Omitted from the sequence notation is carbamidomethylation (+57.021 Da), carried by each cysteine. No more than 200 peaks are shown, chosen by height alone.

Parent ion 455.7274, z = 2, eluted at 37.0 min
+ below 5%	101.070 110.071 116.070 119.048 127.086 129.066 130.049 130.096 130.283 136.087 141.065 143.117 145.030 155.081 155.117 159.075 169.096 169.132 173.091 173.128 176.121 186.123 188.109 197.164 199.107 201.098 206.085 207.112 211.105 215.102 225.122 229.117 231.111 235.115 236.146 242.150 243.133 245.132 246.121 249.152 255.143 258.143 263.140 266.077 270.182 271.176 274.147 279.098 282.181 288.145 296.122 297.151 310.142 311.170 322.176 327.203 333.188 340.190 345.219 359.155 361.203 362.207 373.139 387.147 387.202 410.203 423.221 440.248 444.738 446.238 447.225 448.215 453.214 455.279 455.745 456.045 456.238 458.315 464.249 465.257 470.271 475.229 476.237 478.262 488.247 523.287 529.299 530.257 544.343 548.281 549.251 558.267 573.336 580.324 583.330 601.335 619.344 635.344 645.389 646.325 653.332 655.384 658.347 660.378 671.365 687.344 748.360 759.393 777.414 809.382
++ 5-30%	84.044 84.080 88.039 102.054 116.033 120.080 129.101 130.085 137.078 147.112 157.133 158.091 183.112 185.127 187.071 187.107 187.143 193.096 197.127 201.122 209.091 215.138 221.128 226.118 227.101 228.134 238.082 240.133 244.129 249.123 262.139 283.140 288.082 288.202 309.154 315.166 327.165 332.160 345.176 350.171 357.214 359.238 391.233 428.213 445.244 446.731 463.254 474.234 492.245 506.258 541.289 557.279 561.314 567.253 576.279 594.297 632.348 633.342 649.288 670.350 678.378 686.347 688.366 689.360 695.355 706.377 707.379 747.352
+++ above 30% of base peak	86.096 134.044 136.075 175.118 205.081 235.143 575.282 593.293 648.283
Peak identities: 134.044 y1; 205.081 y2; 244.129 b2; 345.176 b3; 492.245 b4; 593.293 b5; 297.151 b5 2+; 706.377 b6; 777.414 b7; 116.033 y1-H2O; 187.071 y2-H2O; 226.118 b2-H2O; 227.101 b2-NH3; 327.165 b3-H2O; 474.234 b4-H2O; 575.282 b5-H2O; 288.145 b5-H2O 2+; 688.366 b6-H2O; 759.393 b7-H2O; 88.039 a1; 464.249 a4; 678.378 a6; 157.133 IA-CO internal; 185.127 IA internal; 187.143 TI-CO internal; 197.127 TI-H2O internal; 215.138 TI internal; 221.128 TF-CO internal; 231.111 TF-H2O internal; 249.123 TF internal; 332.160 TFT-H2O internal; 350.171 TFT internal; 362.207 FTI internal; 463.254 TFTI internal; 478.262 KTFT internal; 84.080 Imm-K-NH3; 86.096 Imm-L/I; 120.080 Imm-F; 206.085 y2 13C; 245.132 b2 13C; 594.297 b5 13C; 707.379 b6 13C
Rank 1: DKTFTIAD
Assignment confidence: almost certain
Close rivals: none
PTMs: none | Matched intensity: 44% | Bonds covered: 6 of 7 | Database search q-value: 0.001 | Species: Methanococcus maripaludis | Measured neutral mass: 909.440 Da | Order not shown by the fragments: D1-K2

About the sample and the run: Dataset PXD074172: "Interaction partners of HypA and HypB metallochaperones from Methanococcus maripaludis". This one is from Methanococcus maripaludis. Experimental condition: material: Strep-Tactin affinity-purified protein complexes. The protease here was trypsin. The data come from Orbitrap Fusion Lumos.